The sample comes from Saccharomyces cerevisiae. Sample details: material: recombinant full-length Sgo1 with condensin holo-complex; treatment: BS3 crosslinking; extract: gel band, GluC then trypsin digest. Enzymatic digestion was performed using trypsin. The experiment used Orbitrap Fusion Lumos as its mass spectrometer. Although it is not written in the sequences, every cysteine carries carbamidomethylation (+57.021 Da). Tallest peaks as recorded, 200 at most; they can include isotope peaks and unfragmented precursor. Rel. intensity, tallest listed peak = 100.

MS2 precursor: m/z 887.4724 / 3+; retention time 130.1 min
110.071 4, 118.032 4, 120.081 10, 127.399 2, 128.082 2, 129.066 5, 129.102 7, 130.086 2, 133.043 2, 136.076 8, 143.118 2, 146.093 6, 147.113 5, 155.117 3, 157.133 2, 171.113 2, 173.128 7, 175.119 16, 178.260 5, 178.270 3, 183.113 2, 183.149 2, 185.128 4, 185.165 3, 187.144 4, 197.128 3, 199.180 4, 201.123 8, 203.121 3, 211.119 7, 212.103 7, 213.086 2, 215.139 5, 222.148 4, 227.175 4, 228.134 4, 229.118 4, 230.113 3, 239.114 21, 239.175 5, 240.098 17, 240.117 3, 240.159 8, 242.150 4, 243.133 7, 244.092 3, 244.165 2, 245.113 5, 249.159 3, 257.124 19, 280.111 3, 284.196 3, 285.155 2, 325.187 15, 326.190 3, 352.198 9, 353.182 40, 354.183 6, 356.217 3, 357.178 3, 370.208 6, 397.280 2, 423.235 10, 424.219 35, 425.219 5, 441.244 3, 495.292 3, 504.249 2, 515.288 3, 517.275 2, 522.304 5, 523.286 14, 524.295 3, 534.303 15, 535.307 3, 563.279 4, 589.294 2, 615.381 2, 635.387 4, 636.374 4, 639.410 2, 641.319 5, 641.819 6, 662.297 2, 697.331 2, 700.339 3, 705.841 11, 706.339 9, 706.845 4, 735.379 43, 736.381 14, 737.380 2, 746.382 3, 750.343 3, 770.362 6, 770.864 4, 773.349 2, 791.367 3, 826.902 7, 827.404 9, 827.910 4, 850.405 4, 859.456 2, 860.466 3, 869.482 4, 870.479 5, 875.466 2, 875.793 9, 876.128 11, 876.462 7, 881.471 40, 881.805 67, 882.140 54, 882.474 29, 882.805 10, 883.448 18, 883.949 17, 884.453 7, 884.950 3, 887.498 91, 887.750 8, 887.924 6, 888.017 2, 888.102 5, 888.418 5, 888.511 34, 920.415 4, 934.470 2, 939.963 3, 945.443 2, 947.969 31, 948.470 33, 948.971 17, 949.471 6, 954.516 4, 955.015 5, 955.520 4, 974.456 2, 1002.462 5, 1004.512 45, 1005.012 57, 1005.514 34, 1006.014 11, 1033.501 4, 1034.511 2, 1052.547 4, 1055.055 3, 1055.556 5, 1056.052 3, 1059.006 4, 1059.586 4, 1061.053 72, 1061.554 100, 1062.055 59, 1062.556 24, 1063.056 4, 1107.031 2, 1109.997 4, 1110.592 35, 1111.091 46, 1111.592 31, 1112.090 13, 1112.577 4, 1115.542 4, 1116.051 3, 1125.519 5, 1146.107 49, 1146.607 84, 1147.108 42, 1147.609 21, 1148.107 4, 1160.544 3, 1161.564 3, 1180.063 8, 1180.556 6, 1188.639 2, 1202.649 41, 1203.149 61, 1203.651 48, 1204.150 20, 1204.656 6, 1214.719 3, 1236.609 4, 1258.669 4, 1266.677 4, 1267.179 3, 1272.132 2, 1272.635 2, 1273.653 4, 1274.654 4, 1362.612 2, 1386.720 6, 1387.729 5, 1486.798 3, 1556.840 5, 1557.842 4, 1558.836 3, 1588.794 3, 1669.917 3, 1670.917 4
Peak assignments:
175.12 y1
534.30 y4
735.38 y6
850.41 y7
641.32 y10^2
705.84 y11^2
770.36 y12^2
826.90 y13^2
883.45 y14^2
947.97 y15^2
1004.51 y16^2
1061.05 y17^2
1110.59 y18^2
1146.11 y19^2
1202.65 y20^2
1266.68 y21^2
257.12 b2
370.21 b3
441.24 b4
1112.58 b19^2
517.28 y4-NH3
697.33 y11-NH3^2
1052.55 y17-NH3^2
239.11 b2-H2O
240.10 b2-NH3
352.20 b3-H2O
353.18 b3-NH3
423.24 b4-H2O
424.22 b4-NH3
522.30 b5-H2O
523.29 b5-NH3
635.39 b6-H2O
636.37 b6-NH3
954.52 b16-H2O^2
1055.06 b18-H2O^2
881.47 parent-H2O^3
143.12 internal AV-CO
157.13 internal IA-CO
171.11 internal AV
185.13 internal IA
199.18 internal LI-CO
212.10 internal NP
215.14 internal IE-CO
227.18 internal LI
242.15 internal QI
243.13 internal IE
244.09 internal QD
284.20 internal IAV
356.22 internal LIE
397.28 internal IAVL
120.08 F immonium
136.08 Y immonium
240.12 b2-H2O iso1
354.18 b3-NH3 iso1
425.22 b4-NH3 iso1
524.30 b5-NH3 iso1
535.31 y4 iso1
641.82 y10^2 iso1
706.34 y11^2 iso1
706.85 y11^2 iso2
736.38 y6 iso1
737.38 y6 iso2
770.86 y12^2 iso1
827.40 y13^2 iso1
827.91 y13^2 iso2
881.81 parent-H2O^3 iso1
882.14 parent-H2O^3 iso2
882.47 parent-H2O^3 iso3
883.95 y14^2 iso1
884.45 y14^2 iso2
884.95 y14^2 iso3
948.47 y15^2 iso1
948.97 y15^2 iso2
949.47 y15^2 iso3
955.02 b16-H2O^2 iso1
955.52 b16-H2O^2 iso2
1005.01 y16^2 iso1
1005.51 y16^2 iso2
1006.01 y16^2 iso3
1055.56 b18-H2O^2 iso1
1056.05 b18-H2O^2 iso2
1061.55 y17^2 iso1
1062.06 y17^2 iso2
1062.56 y17^2 iso3
1111.09 y18^2 iso1
1111.59 y18^2 iso2
1112.09 y18^2 iso3
1146.61 y19^2 iso1
1147.11 y19^2 iso2
1147.61 y19^2 iso3
1203.15 y20^2 iso1
1203.65 y20^2 iso2
1204.15 y20^2 iso3
1267.18 y21^2 iso1
Match: QQIAVLIELLEERFQDSNPYVR
Estimated confidence: 99%
Elemental formula: C119H190N32O37
Intensity explained: 76%
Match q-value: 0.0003
Organism: Saccharomyces cerevisiae
Residues the ladder does not order: R13-Q15, S17-N18, Y20-V21